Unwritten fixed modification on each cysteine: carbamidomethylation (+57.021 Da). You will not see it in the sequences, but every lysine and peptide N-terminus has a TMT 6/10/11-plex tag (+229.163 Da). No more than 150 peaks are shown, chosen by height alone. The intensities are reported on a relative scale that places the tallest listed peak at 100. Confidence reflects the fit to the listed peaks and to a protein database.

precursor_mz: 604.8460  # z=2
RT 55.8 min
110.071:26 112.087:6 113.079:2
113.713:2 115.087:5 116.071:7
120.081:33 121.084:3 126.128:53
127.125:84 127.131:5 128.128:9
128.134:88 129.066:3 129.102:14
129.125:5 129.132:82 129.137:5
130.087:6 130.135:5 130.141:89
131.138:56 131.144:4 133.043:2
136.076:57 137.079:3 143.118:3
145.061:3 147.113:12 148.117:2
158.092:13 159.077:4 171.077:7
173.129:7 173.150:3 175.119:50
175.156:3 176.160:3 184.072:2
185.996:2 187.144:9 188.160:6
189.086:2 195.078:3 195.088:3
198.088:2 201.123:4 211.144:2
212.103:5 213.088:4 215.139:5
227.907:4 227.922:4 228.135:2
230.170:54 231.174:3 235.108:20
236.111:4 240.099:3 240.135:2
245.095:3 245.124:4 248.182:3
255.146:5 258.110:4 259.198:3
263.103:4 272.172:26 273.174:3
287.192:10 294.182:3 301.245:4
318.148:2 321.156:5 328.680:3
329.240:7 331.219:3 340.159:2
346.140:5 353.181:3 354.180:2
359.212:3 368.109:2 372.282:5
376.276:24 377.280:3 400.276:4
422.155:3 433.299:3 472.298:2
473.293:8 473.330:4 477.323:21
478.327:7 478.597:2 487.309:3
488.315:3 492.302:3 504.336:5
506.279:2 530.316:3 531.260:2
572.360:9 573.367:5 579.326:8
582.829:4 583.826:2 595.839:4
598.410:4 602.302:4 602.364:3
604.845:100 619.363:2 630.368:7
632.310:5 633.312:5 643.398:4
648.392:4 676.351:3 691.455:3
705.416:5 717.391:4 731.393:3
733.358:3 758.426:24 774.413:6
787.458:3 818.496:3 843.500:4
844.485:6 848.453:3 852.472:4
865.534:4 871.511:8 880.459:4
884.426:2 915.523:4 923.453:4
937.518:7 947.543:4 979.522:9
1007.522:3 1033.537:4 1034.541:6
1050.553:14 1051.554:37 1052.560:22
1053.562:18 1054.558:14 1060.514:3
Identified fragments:
- imm R-NH3, 112.087
- reporter, 126.128
- reporter, 127.125
- reporter, 127.131
- reporter, 128.128
- reporter, 128.134
- reporter, 129.125
- reporter, 129.132
- reporter, 129.137
- reporter, 130.135
- reporter, 130.141
- reporter, 131.138
- reporter, 131.144
- imm Y, 136.076
- imm Y iso1, 137.079
- y1-NH3, 158.092
- y1, 175.119
- internal GGL, 228.135
- intact tag, 230.170
- intact tag iso1, 231.174
- y2-NH3, 245.124
- a1, 301.245
- b1, 329.240
- b2, 492.302
- p-H2O 2+, 595.839
- p 2+, 604.845
- b4, 648.392
- b5, 705.416
- y7, 717.391
- b6, 818.496
- y8, 880.459
- b7, 947.543
Assignment: VYVGGLESR - high, 99%
Molecular formula: C51[13C]4H90N13[15N]O16
Calculated mass: 1207.6764 Da
Precursor mass error: +0.9 ppm
Share of listed intensity explained: 53%
Cleavages seen: 7 of 8
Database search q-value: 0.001
Source protein: Cyclic AMP-responsive element-binding protein 3 (CREB3, O43889)
Location: 173-181
Measured neutral mass: 1207.677 Da

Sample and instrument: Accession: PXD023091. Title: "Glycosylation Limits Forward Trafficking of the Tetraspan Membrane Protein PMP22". The origin of the sample is Homo sapiens. The study asks how N-glycosylation and ER quality control factors limit plasma membrane trafficking of PMP22 and its Charcot-Marie-Tooth disease variants. Myc-tagged wild type, glycosylation-deficient N41Q and unstable L16P PMP22 were expressed in HEK293 cells and co-immunoprecipitated with anti-myc beads; interacting proteins were quantified by TMT 6-plex against mock (untagged) controls. Sample details: strain: HEK293; material: cell lysate; treatment: anti-myc co-immunoprecipitation (PMP22 bait); extract: anti-myc immunoprecipitate; method: TMT 6-plex, MudPIT LC-MS/MS. The digestion used trypsin. Acquired with HCD fragmentation.